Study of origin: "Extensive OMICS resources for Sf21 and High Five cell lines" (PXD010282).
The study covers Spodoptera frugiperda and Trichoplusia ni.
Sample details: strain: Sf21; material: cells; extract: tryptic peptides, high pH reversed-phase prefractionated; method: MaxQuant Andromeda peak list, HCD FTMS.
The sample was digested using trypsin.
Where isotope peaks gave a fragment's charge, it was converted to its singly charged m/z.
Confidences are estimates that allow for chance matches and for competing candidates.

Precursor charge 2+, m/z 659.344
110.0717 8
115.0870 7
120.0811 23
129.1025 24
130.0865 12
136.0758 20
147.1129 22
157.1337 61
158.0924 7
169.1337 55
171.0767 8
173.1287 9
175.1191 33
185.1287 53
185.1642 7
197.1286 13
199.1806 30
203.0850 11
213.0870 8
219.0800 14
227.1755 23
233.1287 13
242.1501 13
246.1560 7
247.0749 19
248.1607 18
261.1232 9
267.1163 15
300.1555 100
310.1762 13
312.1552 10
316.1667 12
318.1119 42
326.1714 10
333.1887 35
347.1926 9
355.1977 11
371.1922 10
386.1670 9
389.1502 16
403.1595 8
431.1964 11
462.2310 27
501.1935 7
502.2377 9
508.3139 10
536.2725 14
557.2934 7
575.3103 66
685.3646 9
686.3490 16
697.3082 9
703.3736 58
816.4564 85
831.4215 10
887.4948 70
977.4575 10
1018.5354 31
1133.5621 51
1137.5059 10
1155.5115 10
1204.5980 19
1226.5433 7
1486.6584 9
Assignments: 175.1191 = y1, 246.1560 = y2, 333.1887 = y3, 462.2310 = y4, 575.3103 = y5, 703.3736 = y6, 816.4564 = y7, 887.4948 = y8, 1018.5354 = y9, 1133.5621 = y10, 1204.5980 = y11, 185.1287 = b2, 300.1555 = b3, 431.1964 = b4, 502.2377 = b5, 158.0924 = y1-NH3, 685.3646 = y6-H2O, 686.3490 = y6-NH3, 157.1337 = a2, 203.0850 = int MA, 219.0800 = int DM-CO, 242.1501 = int LQ, 247.0749 = int DM, 316.1667 = int MAL, 318.1119 = int ADM, 371.1922 = int QLE, 389.1502 = int ADMA
Proposed peptide: LADMALQLESAR, probability 0.99
Calculated mass: 1316.6758 Da
Explained intensity: 64%
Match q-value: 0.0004
Source protein: Short-chain specific acyl-CoA dehydrogenase, mitochondrial (LOC118274443, A0A2H1V0Y7)
Neutral mass: 1316.673 Da
Order not fixed by the main ion series: none